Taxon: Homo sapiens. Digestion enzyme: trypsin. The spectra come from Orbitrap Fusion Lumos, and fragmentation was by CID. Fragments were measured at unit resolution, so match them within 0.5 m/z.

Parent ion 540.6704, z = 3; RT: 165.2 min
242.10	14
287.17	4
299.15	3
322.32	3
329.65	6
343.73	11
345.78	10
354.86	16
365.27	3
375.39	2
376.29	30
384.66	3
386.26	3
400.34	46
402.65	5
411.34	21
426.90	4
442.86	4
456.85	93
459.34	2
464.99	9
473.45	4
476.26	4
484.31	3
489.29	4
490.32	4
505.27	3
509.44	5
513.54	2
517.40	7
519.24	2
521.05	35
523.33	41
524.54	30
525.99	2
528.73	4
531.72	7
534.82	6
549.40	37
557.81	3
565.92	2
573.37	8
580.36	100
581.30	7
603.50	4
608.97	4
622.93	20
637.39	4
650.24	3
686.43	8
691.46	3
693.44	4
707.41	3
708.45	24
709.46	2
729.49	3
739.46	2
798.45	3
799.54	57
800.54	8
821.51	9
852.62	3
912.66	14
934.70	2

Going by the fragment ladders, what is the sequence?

The uncharged mass of the precursor at m/z 540.6704 (3+) is 1618.989 Da.

Reading from the C-terminal end, the y series starts at water plus a proton (19.018):
y1 376.29: +357.27 = K(+229.16)
y2 523.33: +147.04 = F
y3 580.36: +57.03 = G
y4 708.45: +128.09 = Q
y5 821.51: +113.06 = L/I
y6 934.70: +113.19 = L/I
Whole peptide (MH+) minus the last y ion: 685.30 = a mass that would fit K(+229.16) + V, after taking off the terminal +229.16

b series from the N-terminal end, starting value H+ (1.007):
b2 476.26: +475.25 = a mass that would fit D + M, or F + V, or M(+15.99) + V, after taking off the terminal +229.16
b3 573.37: +97.11 = P
b4 686.43: +113.06 = L/I
b5 799.54: +113.11 = L/I
b6 912.66: +113.12 = L/I

Partial sequence: <475.25>PLLLQGFK(tmt). Mass does not tell L from I, so L stands for either.

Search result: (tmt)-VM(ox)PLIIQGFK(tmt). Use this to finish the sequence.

The gap of 475.25 is (tmt)-VM(ox), calculated 475.267.
The whole peptide comes to 1618.989 Da, against 1618.989 measured.

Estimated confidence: 99%
Ions assigned:
- 343.73: b4(2+)
- 354.86: y4(2+)
- 376.29: y1
- 400.34: b5(2+)
- 411.34: y5(2+)
- 456.85: b6(2+)
- 476.26: b2
- 521.05: b7(2+)
- 523.33: y2
- 549.40: b8(2+)
- 573.37: b3
- 580.36: y3
- 581.30: y3 13C
- 622.93: b9(2+)
- 686.43: b4
- 691.46: y4-NH3
- 708.45: y4
- 709.46: y4 13C
- 799.54: b5
- 800.54: b5 13C
- 821.51: y5
- 912.66: b6
- 934.70: y6